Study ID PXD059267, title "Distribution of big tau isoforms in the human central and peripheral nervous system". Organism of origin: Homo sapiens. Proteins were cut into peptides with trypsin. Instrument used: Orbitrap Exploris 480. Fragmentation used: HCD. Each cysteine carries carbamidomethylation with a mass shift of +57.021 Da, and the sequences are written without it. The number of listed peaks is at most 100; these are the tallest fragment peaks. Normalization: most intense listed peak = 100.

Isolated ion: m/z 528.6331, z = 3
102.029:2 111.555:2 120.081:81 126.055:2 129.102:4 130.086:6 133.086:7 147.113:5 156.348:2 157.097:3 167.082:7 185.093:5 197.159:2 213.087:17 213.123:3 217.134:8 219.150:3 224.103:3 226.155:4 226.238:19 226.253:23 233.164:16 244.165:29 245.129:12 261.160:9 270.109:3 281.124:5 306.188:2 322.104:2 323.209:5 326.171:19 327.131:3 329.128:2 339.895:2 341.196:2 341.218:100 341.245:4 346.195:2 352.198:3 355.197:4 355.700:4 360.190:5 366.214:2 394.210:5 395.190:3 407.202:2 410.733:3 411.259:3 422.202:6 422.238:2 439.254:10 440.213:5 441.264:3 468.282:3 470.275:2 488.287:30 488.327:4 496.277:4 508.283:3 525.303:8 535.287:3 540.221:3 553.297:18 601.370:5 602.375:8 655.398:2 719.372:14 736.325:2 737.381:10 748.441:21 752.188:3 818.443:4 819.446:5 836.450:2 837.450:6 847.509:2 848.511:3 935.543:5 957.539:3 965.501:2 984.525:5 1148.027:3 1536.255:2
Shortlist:
- PDLLGGPSVFIFPPK [confident, 99%]
Modified residues: none; Matched intensity: 69%; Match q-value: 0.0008; Specificity: one end was not made by the enzyme
Peak annotations: {"147.113": "y(1)", "244.165": "y(2)", "341.218": "y(3)", "488.287": "y(4)", "601.370": "y(5)", "748.441": "y(6)", "847.509": "y(7)", "213.087": "b(2)", "326.171": "b(3)", "439.254": "b(4)", "496.277": "b(5)", "553.297": "b(6)", "737.381": "b(8)", "836.450": "b(9)", "129.102": "y(1)-H2O", "130.086": "y(1)-NH3", "226.155": "y(2)-H2O", "323.209": "y(3)-H2O", "470.275": "y(4)-H2O", "366.214": "y(6)-NH3 2+", "535.287": "b(6)-H2O", "719.372": "b(8)-H2O", "818.443": "b(9)-H2O", "965.501": "b(10)-H2O", "185.093": "a(2)", "411.259": "a(4)", "468.282": "a(5)", "525.303": "a(6)", "217.134": "int. FP-CO", "233.164": "int. FI-CO", "245.129": "int. FP", "261.160": "int. FI", "120.081": "imm(F)"}